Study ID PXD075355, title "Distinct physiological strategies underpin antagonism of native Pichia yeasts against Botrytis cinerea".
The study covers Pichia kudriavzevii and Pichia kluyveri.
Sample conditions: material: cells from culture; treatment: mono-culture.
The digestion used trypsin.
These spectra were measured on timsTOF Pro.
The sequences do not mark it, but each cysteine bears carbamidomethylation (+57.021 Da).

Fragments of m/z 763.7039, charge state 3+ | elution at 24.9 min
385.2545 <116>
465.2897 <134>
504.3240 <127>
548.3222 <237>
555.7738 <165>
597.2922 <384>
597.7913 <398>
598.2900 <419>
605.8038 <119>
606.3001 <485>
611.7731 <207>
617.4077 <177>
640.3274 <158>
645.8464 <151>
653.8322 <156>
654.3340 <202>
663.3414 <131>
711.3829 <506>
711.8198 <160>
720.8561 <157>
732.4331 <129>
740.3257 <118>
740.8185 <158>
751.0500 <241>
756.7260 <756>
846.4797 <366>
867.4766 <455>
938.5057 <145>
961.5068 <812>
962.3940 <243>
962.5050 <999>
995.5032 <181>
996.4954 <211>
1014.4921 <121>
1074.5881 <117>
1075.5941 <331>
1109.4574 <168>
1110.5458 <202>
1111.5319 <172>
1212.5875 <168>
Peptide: SDDAHSSYVFLEAGVYYPIR [very likely]
Modifications: none
Precursor error: +6.5 ppm
Fragment ions: 385.2545 is y3; 548.3222 is y4; 711.3829 is y5; 867.4766 is y7; 938.5057 is y8; 962.3940 is b9; 1109.4574 is b10; 611.7731 is b11(2+); 711.8198 is b13(2+); 740.3257 is b14(2+)